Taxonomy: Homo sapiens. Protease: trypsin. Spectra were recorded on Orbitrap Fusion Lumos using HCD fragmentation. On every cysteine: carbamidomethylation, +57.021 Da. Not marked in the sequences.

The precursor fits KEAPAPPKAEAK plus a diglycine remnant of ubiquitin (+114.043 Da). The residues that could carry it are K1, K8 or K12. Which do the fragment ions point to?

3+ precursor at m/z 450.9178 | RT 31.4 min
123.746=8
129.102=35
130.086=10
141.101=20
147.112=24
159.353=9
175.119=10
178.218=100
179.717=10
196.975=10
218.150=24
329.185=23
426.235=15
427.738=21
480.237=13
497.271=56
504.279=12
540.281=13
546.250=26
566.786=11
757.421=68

The assignment to K8 agrees with y1 at 147.112 and y2 at 218.150, while the assignment to K12 does not. The ions y7(2+) at 427.738, b5 at 497.271 and y6 at 757.421 fit K8 and not K1. The position is K8, as in KEAPAPPK(gg)AEAK.

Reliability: firm
Marked peaks: 129.102 is y1-H2O, 130.086 is y1-NH3, 147.112 is y1, 218.150 is y2, 329.185 is b3, 426.235 is b4, 427.738 is y7(2+), 480.237 is b5-NH3, 497.271 is b5, 540.281 is int(PK(gg)AE), 757.421 is y6